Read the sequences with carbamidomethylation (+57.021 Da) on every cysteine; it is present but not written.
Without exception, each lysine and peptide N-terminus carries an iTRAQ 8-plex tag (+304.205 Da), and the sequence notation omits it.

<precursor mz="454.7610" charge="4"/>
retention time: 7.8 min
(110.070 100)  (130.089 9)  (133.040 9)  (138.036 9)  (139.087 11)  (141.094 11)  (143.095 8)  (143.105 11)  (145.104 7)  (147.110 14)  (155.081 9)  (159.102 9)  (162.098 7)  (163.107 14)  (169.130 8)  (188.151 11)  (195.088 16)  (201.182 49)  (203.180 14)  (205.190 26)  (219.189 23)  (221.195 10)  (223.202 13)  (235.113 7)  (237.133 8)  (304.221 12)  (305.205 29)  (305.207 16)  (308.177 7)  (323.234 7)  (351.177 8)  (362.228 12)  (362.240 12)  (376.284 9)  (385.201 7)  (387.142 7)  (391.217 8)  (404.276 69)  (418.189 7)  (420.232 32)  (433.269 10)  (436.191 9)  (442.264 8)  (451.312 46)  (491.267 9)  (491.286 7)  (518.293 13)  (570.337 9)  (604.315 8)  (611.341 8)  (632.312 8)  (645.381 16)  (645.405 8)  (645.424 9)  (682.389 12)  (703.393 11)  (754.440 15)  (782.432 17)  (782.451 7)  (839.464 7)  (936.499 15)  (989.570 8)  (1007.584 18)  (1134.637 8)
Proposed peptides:
1. VPSGHGPVVACK, 99%
Modified residues: only the fixed ones
Precursor error: -7.6 ppm
Backbone bonds with an ion: 9 of 11
Neutral mass: 1815.015 Da
Marked peaks: 451.31 (y1) | 611.34 (y2) | 391.22 (y8 3+) | 404.28 (b1) | 645.38 (b4) | 782.43 (b5) | 839.46 (b6) | 420.23 (b6 2+) | 936.50 (b7) | 518.29 (b8 2+) | 1134.64 (b9) | 376.28 (a1) | 754.44 (a5) | 436.19 (internal PSGHG) | 110.07 (imm. H) | 133.04 (imm. C(cam)) | 305.21 (tag ion)

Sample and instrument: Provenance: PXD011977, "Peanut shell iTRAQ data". Taxonomy: Arachis hypogaea. Recorded for this sample: run type: fraction series; material: shell; extract: high-pH reversed-phase peptide fraction; itraq channels: mixed treatment conditions. Digestion protease: trypsin. Measured on TripleTOF 5600.